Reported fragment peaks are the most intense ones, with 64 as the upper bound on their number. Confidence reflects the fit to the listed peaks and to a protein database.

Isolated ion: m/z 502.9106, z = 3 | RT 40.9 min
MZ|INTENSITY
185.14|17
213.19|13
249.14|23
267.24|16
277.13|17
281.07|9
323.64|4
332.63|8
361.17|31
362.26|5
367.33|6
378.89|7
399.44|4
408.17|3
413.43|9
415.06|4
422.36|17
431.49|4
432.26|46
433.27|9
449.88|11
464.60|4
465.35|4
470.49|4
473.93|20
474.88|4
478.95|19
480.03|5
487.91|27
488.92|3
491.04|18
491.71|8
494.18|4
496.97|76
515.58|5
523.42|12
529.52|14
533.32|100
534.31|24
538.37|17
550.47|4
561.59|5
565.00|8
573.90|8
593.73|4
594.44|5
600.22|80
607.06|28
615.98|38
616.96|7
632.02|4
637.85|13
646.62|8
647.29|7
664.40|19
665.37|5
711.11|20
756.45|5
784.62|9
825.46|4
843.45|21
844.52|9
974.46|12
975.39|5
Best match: YLLHNDSMTAWR
Confidence: 99%
PTMs: none | Elemental formula: C67H99N19O19S | Share of listed intensity explained: 64% | Protein: CRISPR-associated protein CasA (L860_05635, A0A9X5LVB2) | Position in protein: 281-292 | Protein's organism: Cutibacterium granulosum | Residues the ladder does not order: Y1-L2, L3-H4, N5-D6, W11-R12
Peak labels: {"361.17": "y2", "432.26": "y3", "533.32": "y4", "267.24": "y4++", "664.40": "y5", "491.04": "y8++", "615.98": "y10++", "277.13": "b2", "756.45": "b6", "378.89": "b6++", "843.45": "b7", "422.36": "b7++", "974.46": "b8", "487.91": "b8++", "538.37": "b9++", "573.90": "b10++", "647.29": "y5-NH3", "825.46": "b7-H2O", "413.43": "b7-H2O++", "478.95": "b8-H2O++", "529.52": "b9-H2O++", "565.00": "b10-H2O++", "249.14": "a2", "496.97": "precursor-H2O+++", "433.27": "y3 isotope", "534.31": "y4 isotope", "665.37": "y5 isotope", "844.52": "b7 isotope", "975.39": "b8 isotope"}

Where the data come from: Material from Cutibacterium granulosum DSM 20700 was analysed. Peptides were generated by digestion with trypsin. MS2 spectra: CID, acquired on Orbitrap Fusion Lumos. Fragment tolerance: 0.5 m/z.